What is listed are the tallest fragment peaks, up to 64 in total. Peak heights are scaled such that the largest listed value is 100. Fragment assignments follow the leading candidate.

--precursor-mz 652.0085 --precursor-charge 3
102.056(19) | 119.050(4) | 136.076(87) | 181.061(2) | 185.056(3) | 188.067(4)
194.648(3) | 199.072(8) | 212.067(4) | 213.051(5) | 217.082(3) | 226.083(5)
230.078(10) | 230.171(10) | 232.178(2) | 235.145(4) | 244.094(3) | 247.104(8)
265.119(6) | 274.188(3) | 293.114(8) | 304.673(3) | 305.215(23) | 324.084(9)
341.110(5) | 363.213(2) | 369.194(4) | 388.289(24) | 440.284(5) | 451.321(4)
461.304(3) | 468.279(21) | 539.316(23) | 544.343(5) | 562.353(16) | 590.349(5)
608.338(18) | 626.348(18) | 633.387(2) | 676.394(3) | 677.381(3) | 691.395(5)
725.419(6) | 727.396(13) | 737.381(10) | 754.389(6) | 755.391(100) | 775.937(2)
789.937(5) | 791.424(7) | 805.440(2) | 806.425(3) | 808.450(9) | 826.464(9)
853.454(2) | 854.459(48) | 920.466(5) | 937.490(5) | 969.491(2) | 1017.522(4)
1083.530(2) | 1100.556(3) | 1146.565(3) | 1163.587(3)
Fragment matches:
mz,ion
247.104,y2 +NN
808.450,y4 +K[+304.2071]E
937.490,y5 +E
1100.556,y6 +Y
468.279,b1 +[+304.2071]-Y
539.316,b2 +A
626.348,b3 +S
755.391,b4 +E
854.459,b5 +V
1017.522,b6 +Y
1146.565,b7 +E
789.937,b8 2+ +K[+304.2071]
230.078,y2-NH3
791.424,y4-NH3
920.466,y5-NH3
1083.530,y6-NH3
608.338,b3-H2O
737.381,b4-H2O
440.284,a1
727.396,a4
826.464,a5
199.072,int(SE-H2O)
217.082,int(SE)
226.083,int(EN-H2O)
244.094,int(EN)
265.119,int(YE-CO)
293.114,int(YE)
544.343,int(EK[+304.2071]-H2O)
562.353,int(EK[+304.2071])
676.394,int(K[+304.2071]EN)
691.395,int(EK[+304.2071]E)
725.419,int(YEK[+304.2071])
805.440,int(EK[+304.2071]EN)
102.056,immonium E
136.076,immonium Y
305.215,whole tag
Match: [+304.2071]-YASEVYEK[+304.2071]ENN
Estimated confidence: very high
Mods: a TMTpro tag on the N-terminus and a TMTpro tag on K8
Error: +3.1 ppm
Intensity explained: 80%
Bond coverage: 9 of 10
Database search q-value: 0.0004

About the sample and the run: The sample was sourced from Arabidopsis thaliana. Protease used: trypsin. Mass spectrometer Q Exactive HF, fragmentation HCD.